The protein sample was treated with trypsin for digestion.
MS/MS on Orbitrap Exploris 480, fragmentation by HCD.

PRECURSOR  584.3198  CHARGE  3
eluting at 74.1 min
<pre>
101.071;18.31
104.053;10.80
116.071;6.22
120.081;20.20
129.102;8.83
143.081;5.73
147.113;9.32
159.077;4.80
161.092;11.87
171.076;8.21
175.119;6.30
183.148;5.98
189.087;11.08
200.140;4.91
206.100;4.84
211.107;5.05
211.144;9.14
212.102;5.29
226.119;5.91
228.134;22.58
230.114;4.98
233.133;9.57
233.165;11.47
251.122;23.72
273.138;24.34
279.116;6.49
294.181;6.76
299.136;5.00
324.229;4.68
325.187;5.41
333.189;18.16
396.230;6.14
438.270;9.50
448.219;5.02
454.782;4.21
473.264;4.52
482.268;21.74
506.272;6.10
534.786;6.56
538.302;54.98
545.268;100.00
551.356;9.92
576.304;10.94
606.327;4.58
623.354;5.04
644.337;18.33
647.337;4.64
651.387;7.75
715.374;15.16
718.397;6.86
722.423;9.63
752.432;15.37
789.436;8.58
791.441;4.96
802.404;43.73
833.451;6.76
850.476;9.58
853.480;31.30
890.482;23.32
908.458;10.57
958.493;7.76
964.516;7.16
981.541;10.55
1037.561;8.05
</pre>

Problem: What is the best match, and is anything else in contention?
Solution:
- INPLIGNAGVSAVPDSAR (99%)

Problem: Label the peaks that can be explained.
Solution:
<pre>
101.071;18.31 none
104.053;10.80 none
116.071;6.22 none
120.081;20.20 none
129.102;8.83 none
143.081;5.73 none
147.113;9.32 none
159.077;4.80 int(SA)
161.092;11.87 none
171.076;8.21 none
175.119;6.30 y1
183.148;5.98 int(PL-CO)
189.087;11.08 none
200.140;4.91 a2
206.100;4.84 none
211.107;5.05 b2-NH3
211.144;9.14 int(PL)
212.102;5.29 int(NP)
226.119;5.91 none
228.134;22.58 b2
230.114;4.98 none
233.133;9.57 none
233.165;11.47 none
251.122;23.72 none
273.138;24.34 y5++
279.116;6.49 none
294.181;6.76 none
299.136;5.00 none
324.229;4.68 int(PLI)
325.187;5.41 b3
333.189;18.16 y3
396.230;6.14 none
438.270;9.50 b4
448.219;5.02 y4
454.782;4.21 none
473.264;4.52 none
482.268;21.74 none
506.272;6.10 none
534.786;6.56 none
538.302;54.98 none
545.268;100.00 y5
551.356;9.92 b5
576.304;10.94 none
606.327;4.58 none
623.354;5.04 none
644.337;18.33 y6
647.337;4.64 none
651.387;7.75 none
715.374;15.16 y7
718.397;6.86 none
722.423;9.63 b7
752.432;15.37 none
789.436;8.58 none
791.441;4.96 none
802.404;43.73 y8
833.451;6.76 b9-NH3
850.476;9.58 b9
853.480;31.30 none
890.482;23.32 none
908.458;10.57 none
958.493;7.76 y10
964.516;7.16 none
981.541;10.55 none
1037.561;8.05 none
</pre>
Probably mixed in: STQTTIPFFK, 2+, precursor 585.31. Ions: y1 (147.11); b2 (189.09); y2 (294.18); y4 (538.30); y5 (651.39); y6 (752.43); y7 (853.48); y8 (981.54)